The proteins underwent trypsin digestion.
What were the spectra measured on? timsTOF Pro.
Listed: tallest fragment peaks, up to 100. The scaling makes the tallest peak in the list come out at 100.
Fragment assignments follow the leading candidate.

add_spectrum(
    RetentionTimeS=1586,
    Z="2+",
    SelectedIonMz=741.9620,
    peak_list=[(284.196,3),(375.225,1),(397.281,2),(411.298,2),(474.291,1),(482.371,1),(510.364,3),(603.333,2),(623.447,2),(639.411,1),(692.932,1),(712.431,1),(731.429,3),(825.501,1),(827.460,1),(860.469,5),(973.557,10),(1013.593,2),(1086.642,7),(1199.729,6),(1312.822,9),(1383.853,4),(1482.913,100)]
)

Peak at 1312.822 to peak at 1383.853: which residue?
The spacing of 71.031 matches alanine (A), whose residue mass is 71.037.

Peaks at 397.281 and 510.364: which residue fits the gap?
That is a gap of 113.083, so it matches leucine or isoleucine (L/I) (residue mass 113.084).

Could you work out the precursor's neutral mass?
The neutral mass is 1481.909 Da, from (m/z − 1.00728) × 2.

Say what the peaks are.
- 375.23: y_3
- 474.29: y_4
- 603.33: y_5
- 731.43: y_6
- 860.47: y_7
- 973.56: y_8
- 1086.64: y_9
- 1199.73: y_10
- 1312.82: y_11
- 1383.85: y_12
- 284.20: b_3
- 397.28: b_4
- 510.36: b_5
- 623.45: b_6
- 482.37: a_5
- 1482.91: p
- 411.30: int(ALLL)

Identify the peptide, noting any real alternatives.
{"VALLLLEKEVLDK": "99%"}

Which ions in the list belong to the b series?
b3, b4, b5 and b6.

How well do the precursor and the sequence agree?
m/z calculated: 741.9607. Resulting error: +1.7 ppm.

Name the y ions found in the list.
y3, y4, y5, y6, y7, y8, y9, y10, y11 and y12.

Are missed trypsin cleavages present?
Yes, 1; the enzyme did not cut after K8.